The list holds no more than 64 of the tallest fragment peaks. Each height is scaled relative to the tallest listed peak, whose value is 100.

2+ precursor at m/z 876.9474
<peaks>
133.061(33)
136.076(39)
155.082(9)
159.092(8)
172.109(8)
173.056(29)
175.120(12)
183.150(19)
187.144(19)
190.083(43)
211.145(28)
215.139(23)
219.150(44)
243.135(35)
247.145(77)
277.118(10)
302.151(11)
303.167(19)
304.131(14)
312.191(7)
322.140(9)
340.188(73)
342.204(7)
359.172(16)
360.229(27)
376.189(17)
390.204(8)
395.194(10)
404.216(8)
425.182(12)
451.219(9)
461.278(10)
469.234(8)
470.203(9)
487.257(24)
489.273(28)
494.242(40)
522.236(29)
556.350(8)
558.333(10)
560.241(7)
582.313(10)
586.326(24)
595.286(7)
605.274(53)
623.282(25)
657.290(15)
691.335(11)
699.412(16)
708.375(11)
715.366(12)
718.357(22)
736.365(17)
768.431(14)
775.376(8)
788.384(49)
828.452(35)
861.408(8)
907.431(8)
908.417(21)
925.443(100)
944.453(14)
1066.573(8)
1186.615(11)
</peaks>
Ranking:
1. FVIEPLEPGFGYTLGN, 0.99
Mods: none; Backbone bonds with an ion: 11 of 15; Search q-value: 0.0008; Protein: DNA-directed RNA polymerase subunit alpha (rpoA, A0ABY3Z5Y0); Location: 21-36; Species: Streptomyces rimosus; Measured neutral mass: 1751.880 Da
Assigned peaks:
| m/z | ion |
|---|---|
| 133.061 | y1 |
| 136.076 | imm Y |
| 155.082 | internal PG |
| 173.056 | y2-NH3 |
| 183.150 | internal PL-CO |
| 187.144 | internal TL-CO |
| 190.083 | y2 |
| 211.145 | internal PL |
| 215.139 | internal TL |
| 219.150 | a2 |
| 243.135 | internal IE |
| 247.145 | b2 |
| 302.151 | internal PGF |
| 303.167 | y3 |
| 304.131 | internal GYT-H2O |
| 322.140 | internal GYT |
| 340.188 | internal IEP |
| 342.204 | internal VIE |
| 359.172 | internal PGFG |
| 360.229 | b3 |
| 404.216 | y4 |
| 425.182 | internal GFGY |
| 461.278 | a4 |
| 469.234 | internal EPLE |
| 489.273 | b4 |
| 522.236 | internal PGFGY |
| 558.333 | a5 |
| 586.326 | b5 |
| 623.282 | internal PGFGYT |
| 699.412 | b6 |
| 828.452 | b7 |
| 907.431 | y9-H2O |
| 908.417 | y9-NH3 |
| 925.443 | y9 |
| 1186.615 | b11 |

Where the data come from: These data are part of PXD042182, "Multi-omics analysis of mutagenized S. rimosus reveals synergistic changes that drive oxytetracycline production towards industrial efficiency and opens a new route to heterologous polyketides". Sample from Streptomyces rimosus subsp. rimosus. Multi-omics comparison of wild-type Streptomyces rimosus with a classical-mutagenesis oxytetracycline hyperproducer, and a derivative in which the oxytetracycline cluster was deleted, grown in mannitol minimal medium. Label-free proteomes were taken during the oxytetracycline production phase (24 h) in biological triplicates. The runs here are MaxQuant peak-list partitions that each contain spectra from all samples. Recorded for this sample: material: cells. Proteins were cut into peptides with trypsin. The spectra were recorded on Q Exactive HF. Fragment m/z values are singly charged equivalents where a charge could be assigned, and as recorded otherwise.